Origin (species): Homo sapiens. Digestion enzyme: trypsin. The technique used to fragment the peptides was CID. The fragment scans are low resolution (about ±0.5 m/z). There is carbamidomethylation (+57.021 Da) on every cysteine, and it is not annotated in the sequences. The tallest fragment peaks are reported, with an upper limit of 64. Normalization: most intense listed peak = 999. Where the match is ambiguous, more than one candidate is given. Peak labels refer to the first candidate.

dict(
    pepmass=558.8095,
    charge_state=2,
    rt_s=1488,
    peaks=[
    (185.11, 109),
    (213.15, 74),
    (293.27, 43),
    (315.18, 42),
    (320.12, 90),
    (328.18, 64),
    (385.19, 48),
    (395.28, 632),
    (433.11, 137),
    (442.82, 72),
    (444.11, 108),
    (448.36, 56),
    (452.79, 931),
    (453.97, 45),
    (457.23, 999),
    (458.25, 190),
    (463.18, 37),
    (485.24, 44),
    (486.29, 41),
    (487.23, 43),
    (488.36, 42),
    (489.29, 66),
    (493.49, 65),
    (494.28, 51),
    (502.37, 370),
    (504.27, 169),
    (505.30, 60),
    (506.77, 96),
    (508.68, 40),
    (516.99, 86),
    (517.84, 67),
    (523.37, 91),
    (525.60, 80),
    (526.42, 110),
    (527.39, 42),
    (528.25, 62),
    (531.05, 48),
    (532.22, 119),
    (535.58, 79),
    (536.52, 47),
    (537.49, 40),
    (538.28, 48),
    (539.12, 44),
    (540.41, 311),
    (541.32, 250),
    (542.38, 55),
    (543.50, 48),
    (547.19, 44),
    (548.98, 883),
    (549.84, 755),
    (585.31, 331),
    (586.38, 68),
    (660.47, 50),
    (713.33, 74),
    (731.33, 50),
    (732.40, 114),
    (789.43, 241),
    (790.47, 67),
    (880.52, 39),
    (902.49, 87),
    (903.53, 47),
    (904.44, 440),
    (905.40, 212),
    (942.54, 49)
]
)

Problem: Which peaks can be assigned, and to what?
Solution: 185.11 = a2, 213.15 = b2, 293.27 = y5²⁺, 328.18 = b3, 385.19 = b4, 395.28 = y7²⁺, 452.79 = y8²⁺, 457.23 = y4, 458.25 = y4 M+1, 502.37 = y9²⁺, 504.27 = a5, 532.22 = b5, 585.31 = y5, 586.38 = y5 M+1, 660.47 = b6, 732.40 = y6, 789.43 = y7, 790.47 = y7 M+1, 904.44 = y8, 905.40 = y8 M+1, 942.54 = b9

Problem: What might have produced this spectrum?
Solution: LVDGFKPGQR
Estimated confidence: firm

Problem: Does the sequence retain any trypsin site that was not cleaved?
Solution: None were missed.

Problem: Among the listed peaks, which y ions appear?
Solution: y4, y5, y6, y7, y8 and y9.